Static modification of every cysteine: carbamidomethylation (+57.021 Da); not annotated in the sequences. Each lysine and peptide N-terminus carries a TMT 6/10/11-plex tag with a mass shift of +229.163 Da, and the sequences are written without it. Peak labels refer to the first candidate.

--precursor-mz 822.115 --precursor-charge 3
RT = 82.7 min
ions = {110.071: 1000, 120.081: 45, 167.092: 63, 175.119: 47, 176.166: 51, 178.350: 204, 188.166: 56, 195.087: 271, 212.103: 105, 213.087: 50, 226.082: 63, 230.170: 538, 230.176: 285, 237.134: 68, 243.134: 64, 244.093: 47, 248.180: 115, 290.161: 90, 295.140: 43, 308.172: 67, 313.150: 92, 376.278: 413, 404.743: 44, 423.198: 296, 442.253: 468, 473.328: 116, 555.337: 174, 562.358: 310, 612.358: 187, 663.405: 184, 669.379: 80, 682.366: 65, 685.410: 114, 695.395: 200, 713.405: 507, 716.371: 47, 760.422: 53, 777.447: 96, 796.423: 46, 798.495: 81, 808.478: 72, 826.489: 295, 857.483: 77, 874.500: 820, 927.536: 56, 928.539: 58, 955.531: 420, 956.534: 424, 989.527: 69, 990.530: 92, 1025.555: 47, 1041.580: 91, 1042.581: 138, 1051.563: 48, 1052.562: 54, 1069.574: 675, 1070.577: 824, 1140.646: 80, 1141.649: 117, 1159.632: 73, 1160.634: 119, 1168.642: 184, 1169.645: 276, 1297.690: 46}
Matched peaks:
ion	m/z
y1	376.278
y2	562.358
y3	663.405
y4	777.447
y5	874.500
y6	989.527
y8	1159.632
b2	442.253
b3	555.337
b4	612.358
b5	713.405
b6	826.489
b7	955.531
b8	1069.574
b9	1168.642
y4-NH3	760.422
b5-H2O	695.395
b6-H2O	808.478
b8-H2O	1051.563
a5	685.410
a6	798.495
a7	927.536
a8	1041.580
a9	1140.646
internal HG-CO	167.092
internal HG	195.087
internal PN	212.103
internal DP	213.087
internal EN-H2O	226.082
internal VH	237.134
internal LE	243.134
internal EN	244.093
internal PNT-H2O	295.140
internal HGL	308.172
internal PNT	313.150
internal HGLD	423.198
imm. H	110.071
whole tag	230.170
a7 iso1	928.539
b7 iso1	956.534
b8-H2O iso1	1052.562
b8 iso1	1070.577
Putative peptide: PDLGTLENVHGLDPNTWK
Chance of being right: 99%
Elemental formula: C105[13C]8H176N26[15N]2O33 | Theoretical neutral mass: 2463.3164 Da | Cleavages seen: 15 of 17 | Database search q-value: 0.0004 | Order not shown by the fragments: P1-D2, G11-L12

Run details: The study's record names Homo sapiens and Mus musculus. Conditions of this sample: material: patient-derived xenograft tumor; clinical group: ER-positive breast cancer; fraction: 05. Protein cleavage by trypsin. Tandem mass spectra were obtained on LTQ Orbitrap by means of HCD fragmentation.